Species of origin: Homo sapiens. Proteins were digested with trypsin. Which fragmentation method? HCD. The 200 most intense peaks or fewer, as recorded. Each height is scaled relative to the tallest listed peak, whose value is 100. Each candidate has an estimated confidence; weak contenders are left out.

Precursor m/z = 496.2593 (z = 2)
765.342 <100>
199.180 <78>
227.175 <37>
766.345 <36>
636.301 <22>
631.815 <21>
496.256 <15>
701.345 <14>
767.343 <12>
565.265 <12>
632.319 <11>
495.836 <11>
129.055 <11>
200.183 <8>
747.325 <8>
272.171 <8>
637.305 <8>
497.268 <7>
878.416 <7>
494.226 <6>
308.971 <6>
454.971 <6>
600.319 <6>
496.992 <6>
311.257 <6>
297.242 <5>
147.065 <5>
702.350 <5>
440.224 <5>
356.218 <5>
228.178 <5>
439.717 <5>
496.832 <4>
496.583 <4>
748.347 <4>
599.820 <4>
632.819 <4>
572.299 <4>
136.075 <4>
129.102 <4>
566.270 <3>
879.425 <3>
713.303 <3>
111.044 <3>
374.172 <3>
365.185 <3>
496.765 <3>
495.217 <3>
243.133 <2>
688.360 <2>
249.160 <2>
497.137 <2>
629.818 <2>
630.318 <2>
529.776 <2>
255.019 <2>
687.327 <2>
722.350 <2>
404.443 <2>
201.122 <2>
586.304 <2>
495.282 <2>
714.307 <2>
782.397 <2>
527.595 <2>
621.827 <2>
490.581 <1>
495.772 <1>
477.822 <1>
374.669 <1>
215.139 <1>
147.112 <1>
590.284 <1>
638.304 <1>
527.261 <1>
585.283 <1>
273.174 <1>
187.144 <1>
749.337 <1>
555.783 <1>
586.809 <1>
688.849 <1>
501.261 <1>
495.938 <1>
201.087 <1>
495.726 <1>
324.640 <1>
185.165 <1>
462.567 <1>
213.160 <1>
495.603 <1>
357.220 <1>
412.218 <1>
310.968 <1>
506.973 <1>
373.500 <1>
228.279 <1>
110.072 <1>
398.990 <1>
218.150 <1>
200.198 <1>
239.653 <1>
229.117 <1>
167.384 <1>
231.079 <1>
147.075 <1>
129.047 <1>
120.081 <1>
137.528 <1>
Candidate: LIEAAEM[+15.9949]AK (prob. 99%)
Mods: oxidation on M7 | Calculated mass: 990.5056 Da | Mass error: -1.5 ppm | Bond coverage: 8 of 8 | From protein: Protein O-mannosyl-transferase TMTC2 (TMTC2, Q8N394) | Location: 727-735 | Precursor neutral mass: 990.504 Da | Order not fixed by the main ion series: none
Assignments:
129.10  y1-H2O
147.11  y1
199.18  a2
200.18  a2 isotope
201.09  internal EA
201.12  y2-NH3
215.14  internal IE-CO
218.15  y2
227.18  b2
228.18  b2 isotope
243.13  internal IE
356.22  b3
357.22  b3 isotope
365.19  y3
374.17  y7-H2O++
439.72  y8++
494.23  y4
496.26  precursor++
501.26  y5-CH4SO
565.27  y5
566.27  y5 isotope
572.30  y6-CH4SO
636.30  y6
637.31  y6 isotope
638.30  y6 2nd isotope
701.35  y7-CH4SO
702.35  y7-CH4SO isotope
747.33  y7-H2O
765.34  y7
766.35  y7 isotope
767.34  y7 2nd isotope